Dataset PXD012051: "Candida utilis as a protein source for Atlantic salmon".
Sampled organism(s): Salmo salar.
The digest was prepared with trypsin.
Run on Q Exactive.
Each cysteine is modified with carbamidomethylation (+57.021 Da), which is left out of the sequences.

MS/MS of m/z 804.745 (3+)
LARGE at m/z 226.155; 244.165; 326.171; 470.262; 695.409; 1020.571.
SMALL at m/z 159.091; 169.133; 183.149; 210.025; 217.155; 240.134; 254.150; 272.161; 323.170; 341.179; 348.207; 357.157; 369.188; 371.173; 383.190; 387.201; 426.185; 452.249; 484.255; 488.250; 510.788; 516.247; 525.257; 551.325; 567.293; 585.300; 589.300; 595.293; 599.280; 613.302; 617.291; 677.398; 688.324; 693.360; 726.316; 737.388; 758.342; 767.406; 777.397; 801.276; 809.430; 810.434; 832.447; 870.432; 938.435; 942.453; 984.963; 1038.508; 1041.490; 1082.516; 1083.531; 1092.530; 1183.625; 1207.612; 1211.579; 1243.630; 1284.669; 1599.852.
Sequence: (-17.03)-QKFETPLDWTYPLDPKPEPK (high, 99%)
Modifications: cyclisation to pyroglutamate on the N-terminus
Chemical formula: C115H166N24O33
Matched intensity: 65%
Bonds covered: 12 of 19
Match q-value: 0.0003
Organism: Salmo salar
Assignments: y2+ 244.165; y4+ 470.262; y6+ 695.409; y6++ 348.207; y7+ 810.434; y9+ 1020.571; y9++ 510.788; y10+ 1183.625; y11+ 1284.669; b2+ 240.134; b3+ 387.201; b4+ 516.247; b5+ 617.291; b8+ 942.453; y2-H2O+ 226.155; y4-H2O+ 452.249; y6-H2O+ 677.398; b3-H2O+ 369.188; b5-H2O+ 599.280; b10-H2O+ 1211.579; a4+ 488.250; a5+ 589.300; int(PLD) 326.171; int(DPK) 341.179; immonium W 159.091